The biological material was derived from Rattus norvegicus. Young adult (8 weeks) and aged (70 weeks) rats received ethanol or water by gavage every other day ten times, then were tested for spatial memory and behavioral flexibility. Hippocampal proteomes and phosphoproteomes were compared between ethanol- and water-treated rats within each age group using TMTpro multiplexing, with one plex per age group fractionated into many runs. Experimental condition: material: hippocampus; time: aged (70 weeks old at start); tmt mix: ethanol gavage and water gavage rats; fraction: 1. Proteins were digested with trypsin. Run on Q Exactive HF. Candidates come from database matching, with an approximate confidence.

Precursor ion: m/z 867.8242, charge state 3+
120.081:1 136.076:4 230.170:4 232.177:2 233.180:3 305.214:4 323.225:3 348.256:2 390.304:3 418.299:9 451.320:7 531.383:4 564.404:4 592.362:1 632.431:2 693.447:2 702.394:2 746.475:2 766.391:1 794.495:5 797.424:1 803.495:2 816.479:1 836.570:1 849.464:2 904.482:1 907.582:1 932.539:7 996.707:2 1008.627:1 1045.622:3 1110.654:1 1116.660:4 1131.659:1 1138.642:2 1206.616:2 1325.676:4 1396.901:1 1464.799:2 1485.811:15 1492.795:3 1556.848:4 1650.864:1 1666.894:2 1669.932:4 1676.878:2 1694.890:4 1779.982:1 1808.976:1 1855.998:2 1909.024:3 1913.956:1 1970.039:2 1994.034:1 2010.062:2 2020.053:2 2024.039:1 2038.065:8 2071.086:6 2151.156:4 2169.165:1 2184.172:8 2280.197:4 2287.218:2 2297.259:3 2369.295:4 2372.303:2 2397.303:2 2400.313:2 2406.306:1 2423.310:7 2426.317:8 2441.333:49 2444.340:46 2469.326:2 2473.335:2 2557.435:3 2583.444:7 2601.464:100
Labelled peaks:
cleaved tag 305.21
a_1 390.30
b_1 418.30
y_1 451.32
b_2 531.38
y_2 564.40
b_3 632.43
y_3 693.45
b_4 746.48
y_4 794.50
b_5 803.50
y_5 907.58
b_6 932.54
y_6 1008.63
b_7 1045.62
b_8 1116.66
a_11 1464.80
y_10 1485.81
b_11 1492.80
y_11 1556.85
a_13 1666.89
y_12 1669.93
b_13-H2O 1676.88
b_13 1694.89
y_14 1856.00
b_15 1909.02
y_15 1970.04
a_16 2010.06
b_16-H2O 2020.05
b_16 2038.07
y_16 2071.09
b_17 2151.16
y_17 2184.17
precursor 2601.46
Putative peptide: [+304.2071]-IITNGELAPQETTITEIK[+304.2071] + a sodium ion in place of a proton (+21.982 Da) (site open)
Assignment confidence: 90%
Species: Rattus norvegicus